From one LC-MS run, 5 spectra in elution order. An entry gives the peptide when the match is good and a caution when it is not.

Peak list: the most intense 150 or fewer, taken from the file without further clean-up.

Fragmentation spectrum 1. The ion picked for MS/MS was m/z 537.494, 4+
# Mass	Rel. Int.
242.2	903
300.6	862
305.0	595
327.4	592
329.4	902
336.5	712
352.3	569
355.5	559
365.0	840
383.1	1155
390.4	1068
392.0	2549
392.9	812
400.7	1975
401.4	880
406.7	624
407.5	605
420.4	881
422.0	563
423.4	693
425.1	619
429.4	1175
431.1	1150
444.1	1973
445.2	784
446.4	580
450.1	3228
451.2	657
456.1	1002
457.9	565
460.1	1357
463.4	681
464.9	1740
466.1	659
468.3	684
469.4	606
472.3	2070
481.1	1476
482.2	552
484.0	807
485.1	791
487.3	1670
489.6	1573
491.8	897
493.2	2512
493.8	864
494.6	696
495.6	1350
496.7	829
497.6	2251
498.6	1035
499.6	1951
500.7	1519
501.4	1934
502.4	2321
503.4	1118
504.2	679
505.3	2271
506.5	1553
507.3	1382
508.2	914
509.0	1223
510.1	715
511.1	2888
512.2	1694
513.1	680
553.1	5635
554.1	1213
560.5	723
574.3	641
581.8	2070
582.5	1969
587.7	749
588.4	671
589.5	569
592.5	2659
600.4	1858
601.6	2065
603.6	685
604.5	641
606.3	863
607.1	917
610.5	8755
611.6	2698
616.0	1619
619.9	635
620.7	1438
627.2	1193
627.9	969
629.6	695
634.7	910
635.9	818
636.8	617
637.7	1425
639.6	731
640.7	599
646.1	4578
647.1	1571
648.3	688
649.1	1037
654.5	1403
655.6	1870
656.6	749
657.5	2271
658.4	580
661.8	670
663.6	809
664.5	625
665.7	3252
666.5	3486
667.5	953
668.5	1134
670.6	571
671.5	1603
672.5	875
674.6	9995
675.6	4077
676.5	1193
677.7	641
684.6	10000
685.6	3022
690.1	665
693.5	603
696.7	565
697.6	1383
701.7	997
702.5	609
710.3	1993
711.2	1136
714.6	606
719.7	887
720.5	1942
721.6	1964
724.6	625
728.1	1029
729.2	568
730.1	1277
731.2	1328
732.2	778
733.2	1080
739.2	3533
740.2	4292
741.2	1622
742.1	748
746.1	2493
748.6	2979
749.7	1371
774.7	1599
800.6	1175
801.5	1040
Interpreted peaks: 553.1 = y10++, 610.5 = y11++ +D, 674.6 = y12++ +Q, 450.1 = y12+++, 739.2 = y13++ +E, 600.4 = b5, 671.5 = b6 +A, 472.3 = b4 or y4-NH3, 672.5 = b6 M+1
Sequence: GREEQAEQDGE(+57.02)EEGGRVSK
How sure: 20%
Other contenders: GREEQAEQDGEEE(+57.02)GGRVSK, 15%; GREEQAEQDGEE(+57.02)EGGRVSK, 15%; GREEQAEQD(+57.02)GEEEGGRVSK, 5%; other, 45%
The site of the modification is ambiguous.

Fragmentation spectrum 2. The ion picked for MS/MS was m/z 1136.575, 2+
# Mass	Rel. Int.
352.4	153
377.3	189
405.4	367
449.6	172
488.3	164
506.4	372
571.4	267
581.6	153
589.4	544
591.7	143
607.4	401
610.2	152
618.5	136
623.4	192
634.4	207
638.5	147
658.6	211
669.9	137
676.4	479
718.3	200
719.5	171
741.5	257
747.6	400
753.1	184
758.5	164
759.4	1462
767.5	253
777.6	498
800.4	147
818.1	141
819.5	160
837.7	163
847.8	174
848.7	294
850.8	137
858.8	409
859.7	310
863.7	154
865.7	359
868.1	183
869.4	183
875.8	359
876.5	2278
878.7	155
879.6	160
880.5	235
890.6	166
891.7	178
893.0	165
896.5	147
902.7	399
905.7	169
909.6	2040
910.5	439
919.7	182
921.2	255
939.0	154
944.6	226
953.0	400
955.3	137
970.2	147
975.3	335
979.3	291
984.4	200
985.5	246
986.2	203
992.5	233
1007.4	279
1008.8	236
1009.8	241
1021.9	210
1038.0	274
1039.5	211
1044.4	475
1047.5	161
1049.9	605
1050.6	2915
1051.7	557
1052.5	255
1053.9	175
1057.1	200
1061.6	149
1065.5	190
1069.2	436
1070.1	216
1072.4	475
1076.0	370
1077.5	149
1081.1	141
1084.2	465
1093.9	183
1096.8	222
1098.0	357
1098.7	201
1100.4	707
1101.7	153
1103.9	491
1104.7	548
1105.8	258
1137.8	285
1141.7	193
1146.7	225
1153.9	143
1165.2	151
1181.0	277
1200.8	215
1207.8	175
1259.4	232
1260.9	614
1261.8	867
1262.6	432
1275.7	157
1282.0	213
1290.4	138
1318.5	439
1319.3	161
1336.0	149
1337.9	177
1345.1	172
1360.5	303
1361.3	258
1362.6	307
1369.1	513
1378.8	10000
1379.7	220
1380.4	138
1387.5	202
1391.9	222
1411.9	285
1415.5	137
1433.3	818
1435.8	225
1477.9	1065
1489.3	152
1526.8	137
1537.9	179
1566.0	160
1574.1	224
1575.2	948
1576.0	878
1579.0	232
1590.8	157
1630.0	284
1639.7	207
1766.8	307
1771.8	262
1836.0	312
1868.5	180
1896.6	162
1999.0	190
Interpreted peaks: 634.4 = y5, 747.6 = y6 +I, 1378.8 = y12, 1477.9 = y13 +V, 1579.0 = y14 +T, 405.4 = b3 +(+57.02)-TFV, 607.4 = b5 +TT, 992.5 = y8-NH3, 589.4 = b5-H2O, 676.4 = b6-H2O, 876.5 = b8-H2O, 767.5 = a7, 1379.7 = y12 M+1
Sequence: (+57.02)-TFVTTSTVPGSQVYIQETTR
How sure: 85%
Other contenders: other, 15%
Cleavages seen: 7 of 19
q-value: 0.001
Organism: Drosophila melanogaster

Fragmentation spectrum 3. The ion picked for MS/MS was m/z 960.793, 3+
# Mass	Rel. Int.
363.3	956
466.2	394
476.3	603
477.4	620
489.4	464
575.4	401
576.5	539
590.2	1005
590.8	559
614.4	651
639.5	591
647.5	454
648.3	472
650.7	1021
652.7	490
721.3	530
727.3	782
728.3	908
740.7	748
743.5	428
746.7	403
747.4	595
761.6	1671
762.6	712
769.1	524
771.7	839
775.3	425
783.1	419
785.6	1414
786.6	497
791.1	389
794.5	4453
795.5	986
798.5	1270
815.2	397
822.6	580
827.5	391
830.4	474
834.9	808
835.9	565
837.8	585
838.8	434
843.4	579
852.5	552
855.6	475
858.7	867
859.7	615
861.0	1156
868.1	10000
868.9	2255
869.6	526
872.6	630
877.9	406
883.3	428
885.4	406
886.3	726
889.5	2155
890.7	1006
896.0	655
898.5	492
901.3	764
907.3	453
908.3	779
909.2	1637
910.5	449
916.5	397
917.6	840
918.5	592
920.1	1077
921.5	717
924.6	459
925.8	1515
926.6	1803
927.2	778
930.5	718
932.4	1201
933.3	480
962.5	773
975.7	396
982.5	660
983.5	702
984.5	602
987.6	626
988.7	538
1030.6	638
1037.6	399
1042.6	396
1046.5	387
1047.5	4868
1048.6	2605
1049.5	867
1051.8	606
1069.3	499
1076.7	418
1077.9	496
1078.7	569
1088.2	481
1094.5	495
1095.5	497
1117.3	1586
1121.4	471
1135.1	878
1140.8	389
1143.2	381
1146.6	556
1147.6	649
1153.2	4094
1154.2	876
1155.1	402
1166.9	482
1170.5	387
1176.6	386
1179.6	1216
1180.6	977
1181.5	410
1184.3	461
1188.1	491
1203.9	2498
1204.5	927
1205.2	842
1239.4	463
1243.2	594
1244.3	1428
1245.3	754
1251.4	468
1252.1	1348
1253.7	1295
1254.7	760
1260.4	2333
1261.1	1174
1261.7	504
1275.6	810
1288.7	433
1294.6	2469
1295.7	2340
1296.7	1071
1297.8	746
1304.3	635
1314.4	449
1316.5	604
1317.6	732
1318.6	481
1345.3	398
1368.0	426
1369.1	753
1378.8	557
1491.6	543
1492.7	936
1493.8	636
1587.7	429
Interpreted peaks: 489.4 = y5, 576.5 = y6 +S, 647.5 = y7 +A, 761.6 = y8 +N, 889.5 = y9 +Q, 1047.5 = y11 +SA, 1146.6 = y12 +V, 1275.6 = y13 +E, 614.4 = b5, 727.3 = b6 +L, 798.5 = b7 +A, 1491.6 = b13, 868.1 = b15++ +NE, 917.6 = b16++ +V, 1153.2 = b21++, 794.5 = b14-H2O++, 1244.3 = b23-H2O++, 762.6 = y8 M+1, 1048.6 = y11 M+1
Sequence: (+27.99)-QAEQELADAHEQLNEVSAQNASISAAK
How sure: 80%
Other contenders: other, 20%

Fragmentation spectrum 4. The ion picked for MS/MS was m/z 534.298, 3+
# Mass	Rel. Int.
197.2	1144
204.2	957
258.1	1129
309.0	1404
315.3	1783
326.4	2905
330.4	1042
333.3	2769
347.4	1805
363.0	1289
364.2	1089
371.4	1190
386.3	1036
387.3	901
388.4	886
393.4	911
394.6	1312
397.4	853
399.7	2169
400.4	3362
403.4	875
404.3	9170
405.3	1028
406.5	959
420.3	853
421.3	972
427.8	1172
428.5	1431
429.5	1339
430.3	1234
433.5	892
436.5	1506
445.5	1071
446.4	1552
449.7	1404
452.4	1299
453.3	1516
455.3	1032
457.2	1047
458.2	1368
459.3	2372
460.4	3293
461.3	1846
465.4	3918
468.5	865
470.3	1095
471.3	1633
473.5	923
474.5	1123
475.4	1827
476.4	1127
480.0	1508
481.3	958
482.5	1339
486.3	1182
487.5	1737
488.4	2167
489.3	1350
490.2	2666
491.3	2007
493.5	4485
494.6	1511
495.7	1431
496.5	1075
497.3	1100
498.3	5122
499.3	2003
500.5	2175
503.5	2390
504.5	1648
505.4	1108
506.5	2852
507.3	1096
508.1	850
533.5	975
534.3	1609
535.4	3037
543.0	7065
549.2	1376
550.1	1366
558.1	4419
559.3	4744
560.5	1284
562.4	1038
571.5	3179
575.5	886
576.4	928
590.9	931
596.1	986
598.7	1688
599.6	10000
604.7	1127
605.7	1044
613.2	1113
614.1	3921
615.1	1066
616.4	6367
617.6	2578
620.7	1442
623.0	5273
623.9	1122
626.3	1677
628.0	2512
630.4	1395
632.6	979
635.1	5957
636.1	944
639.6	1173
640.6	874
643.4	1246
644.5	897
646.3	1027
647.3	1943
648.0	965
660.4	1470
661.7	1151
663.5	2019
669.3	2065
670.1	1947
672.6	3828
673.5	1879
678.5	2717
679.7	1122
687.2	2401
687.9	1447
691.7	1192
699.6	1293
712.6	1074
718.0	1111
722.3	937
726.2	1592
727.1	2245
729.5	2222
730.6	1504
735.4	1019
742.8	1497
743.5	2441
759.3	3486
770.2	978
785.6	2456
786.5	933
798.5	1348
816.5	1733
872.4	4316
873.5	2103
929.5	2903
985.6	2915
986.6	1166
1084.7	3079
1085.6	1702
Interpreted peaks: 333.3 = y2 +E(+57.02)K, 404.3 = y3 +A, 616.4 = y5 +VL, 729.5 = y6 +I, 623.0 = y11++, 759.3 = b8, 872.4 = b9 +L, 985.6 = b10 +I, 493.5 = b10++, 1084.7 = b11 +V, 543.0 = b11++, 599.6 = b12++ +L, 635.1 = b13++ +A, 315.3 = y2-H2O, 405.3 = y3 M+1, 617.6 = y5 M+1, 873.5 = b9 M+1, 986.6 = b10 M+1, 1085.6 = b11 M+1
Sequence: VGEATETALIVLAE(+57.02)K
How sure: 60%
Other contenders: VGEATE(+57.02)TALIVLAEK, 10%; other, 30%
The site of the modification is ambiguous.

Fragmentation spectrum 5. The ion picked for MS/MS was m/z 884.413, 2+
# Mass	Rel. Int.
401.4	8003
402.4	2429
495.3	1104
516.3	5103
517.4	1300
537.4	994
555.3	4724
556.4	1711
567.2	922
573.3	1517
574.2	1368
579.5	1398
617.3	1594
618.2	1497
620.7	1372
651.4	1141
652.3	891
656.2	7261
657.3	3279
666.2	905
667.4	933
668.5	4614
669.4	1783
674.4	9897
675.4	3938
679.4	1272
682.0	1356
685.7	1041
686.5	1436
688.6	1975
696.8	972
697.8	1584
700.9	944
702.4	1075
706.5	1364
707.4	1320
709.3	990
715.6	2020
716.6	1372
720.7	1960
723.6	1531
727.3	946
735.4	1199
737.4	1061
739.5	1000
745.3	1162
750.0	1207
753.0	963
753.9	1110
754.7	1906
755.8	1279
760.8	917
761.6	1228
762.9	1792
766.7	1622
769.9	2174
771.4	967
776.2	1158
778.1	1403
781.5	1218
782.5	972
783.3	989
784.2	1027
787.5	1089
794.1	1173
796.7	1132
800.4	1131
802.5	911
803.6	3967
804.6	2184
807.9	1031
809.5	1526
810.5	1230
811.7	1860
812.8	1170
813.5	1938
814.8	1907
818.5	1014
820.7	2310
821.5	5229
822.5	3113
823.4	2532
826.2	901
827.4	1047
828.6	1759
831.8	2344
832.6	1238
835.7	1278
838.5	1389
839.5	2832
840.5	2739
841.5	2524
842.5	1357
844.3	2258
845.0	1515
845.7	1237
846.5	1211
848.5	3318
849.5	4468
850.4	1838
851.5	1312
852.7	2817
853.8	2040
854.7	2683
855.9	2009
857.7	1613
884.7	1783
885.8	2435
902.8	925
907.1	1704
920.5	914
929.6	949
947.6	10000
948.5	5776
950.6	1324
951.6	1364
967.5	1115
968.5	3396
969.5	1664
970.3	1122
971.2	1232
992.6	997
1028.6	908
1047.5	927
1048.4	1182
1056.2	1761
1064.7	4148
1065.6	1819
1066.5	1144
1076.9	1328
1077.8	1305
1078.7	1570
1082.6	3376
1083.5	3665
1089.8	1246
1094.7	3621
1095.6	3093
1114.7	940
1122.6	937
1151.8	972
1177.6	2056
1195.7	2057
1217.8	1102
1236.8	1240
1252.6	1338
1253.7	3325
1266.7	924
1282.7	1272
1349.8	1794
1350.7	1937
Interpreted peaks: 401.4 = y3 +PER, 516.3 = y4 +D, 617.3 = y5 +T, 674.4 = y6 +G, 821.5 = y7 +F, 968.5 = y8 +F, 1082.6 = y9 +N, 1195.7 = y10 +L, 1282.7 = y11 +S, 573.3 = b5, 686.5 = b6 +L, 800.4 = b7 +N, 947.6 = b8 +F, 1094.7 = b9 +F, 1252.6 = b11 +GT, 555.3 = b5-H2O, 668.5 = b6-H2O, 1350.7 = b12-NH3, 402.4 = y3 M+1, 517.4 = y4 M+1, 675.4 = y6 M+1, 822.5 = y7 M+1, 948.5 = b8 M+1, 969.5 = y8 M+1, 1095.6 = b9 M+1
Sequence: (+27.99)-TVEQSLNFFGTDPER
How sure: 85%
Other contenders: other, 15%
Cleavages seen: 9 of 14
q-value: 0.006
Organism: Drosophila melanogaster

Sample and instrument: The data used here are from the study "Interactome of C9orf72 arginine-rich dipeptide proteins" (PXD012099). Biological source: Drosophila melanogaster. The study identifies in vivo interaction partners of the toxic C9orf72 arginine-rich dipeptide repeat proteins (polyGR, polyPR) in adult Drosophila neurons. Tagged dipeptide proteins were expressed in adult neurons and purified by tandem affinity purification for LC-MS/MS, with polyGA as negative control and three independent replicates. Sample details: material: brain (adult neurons); genotype: elavGS-driven polyPR (90-100 repeats) with GSTAP tag; treatment: bait: polyPR; extract: tandem affinity purification (GSTAP). Enzymatic digestion was performed using trypsin. Mass spectrometer: LTQ Orbitrap Velos. Fragmentation method: CID. Fragment m/z values are accurate only to about 0.5.